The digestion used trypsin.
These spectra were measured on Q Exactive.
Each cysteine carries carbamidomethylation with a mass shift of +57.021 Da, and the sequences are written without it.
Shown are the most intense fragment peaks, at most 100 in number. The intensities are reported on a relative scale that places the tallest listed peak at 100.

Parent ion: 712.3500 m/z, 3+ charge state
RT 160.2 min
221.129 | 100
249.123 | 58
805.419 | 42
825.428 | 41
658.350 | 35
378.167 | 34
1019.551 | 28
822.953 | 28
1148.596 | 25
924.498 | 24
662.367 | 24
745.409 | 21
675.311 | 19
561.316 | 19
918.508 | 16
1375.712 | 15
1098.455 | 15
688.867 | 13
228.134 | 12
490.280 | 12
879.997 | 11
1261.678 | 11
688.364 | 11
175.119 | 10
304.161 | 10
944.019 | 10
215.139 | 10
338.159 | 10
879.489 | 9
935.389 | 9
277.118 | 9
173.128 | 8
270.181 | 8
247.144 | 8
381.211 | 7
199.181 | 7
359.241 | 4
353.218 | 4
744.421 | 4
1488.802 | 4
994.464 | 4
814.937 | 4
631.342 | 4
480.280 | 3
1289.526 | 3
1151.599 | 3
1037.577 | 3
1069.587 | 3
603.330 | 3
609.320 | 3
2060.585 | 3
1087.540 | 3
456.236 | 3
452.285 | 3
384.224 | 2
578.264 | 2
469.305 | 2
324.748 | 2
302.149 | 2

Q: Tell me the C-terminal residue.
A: R, that is, arginine.

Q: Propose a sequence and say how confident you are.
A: FVVACGDGEYIVYTAMALR - firm, 99%

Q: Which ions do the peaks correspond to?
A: 175.119 = y1 +R, 359.241 = y3 +AL, 490.280 = y4 +M, 561.316 = y5 +A, 662.367 = y6 +T, 825.428 = y7 +Y, 924.498 = y8 +V, 1037.577 = y9 +I, 247.144 = b2 +FV, 935.389 = b9, 1098.455 = b10 +Y, 270.181 = VVA internal